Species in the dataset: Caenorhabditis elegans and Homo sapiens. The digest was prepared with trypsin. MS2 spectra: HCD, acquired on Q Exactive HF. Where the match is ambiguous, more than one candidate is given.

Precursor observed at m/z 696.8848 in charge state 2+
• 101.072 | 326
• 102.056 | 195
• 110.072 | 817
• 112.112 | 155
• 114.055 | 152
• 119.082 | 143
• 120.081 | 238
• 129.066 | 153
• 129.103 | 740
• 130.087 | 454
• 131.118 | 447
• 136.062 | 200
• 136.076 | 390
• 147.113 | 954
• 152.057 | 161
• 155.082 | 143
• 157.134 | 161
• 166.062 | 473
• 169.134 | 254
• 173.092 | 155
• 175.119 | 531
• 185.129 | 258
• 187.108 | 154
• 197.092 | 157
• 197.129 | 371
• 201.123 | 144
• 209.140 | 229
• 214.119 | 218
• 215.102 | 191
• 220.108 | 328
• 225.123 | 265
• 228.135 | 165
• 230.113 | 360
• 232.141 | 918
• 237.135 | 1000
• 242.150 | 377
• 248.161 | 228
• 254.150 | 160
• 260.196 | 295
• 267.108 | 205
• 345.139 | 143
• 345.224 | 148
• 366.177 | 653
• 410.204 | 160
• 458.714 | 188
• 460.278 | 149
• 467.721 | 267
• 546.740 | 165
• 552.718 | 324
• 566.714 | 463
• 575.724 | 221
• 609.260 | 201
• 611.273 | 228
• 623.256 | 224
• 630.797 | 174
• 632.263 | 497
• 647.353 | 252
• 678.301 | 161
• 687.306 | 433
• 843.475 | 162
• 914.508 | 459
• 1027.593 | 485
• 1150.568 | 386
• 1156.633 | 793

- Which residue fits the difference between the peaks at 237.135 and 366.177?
  Gap: 129.042 | Match: glutamate (E) | Residue mass: 129.043

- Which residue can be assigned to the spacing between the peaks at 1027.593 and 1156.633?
  Observed difference: 129.040. Matching residue: glutamate (E). Residue mass: 129.043.

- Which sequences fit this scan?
  VHELAQIQEGLR (near certain)

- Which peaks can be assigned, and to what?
    175.119 y1
  345.224 y3
  843.475 y7
  914.508 y8
  1027.593 y9
  1156.633 y10
  647.353 y11^2+
  237.135 b2
  366.177 b3
  209.140 a2
  101.072 immonium Q
  102.056 immonium E
  110.072 immonium H

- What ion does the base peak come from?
  The peak at m/z 237.135 belongs to b2, i.e. the first 2 residues (VH), charge 1+.

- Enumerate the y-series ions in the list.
  y1, y3, y7, y8, y9, y10 and y11.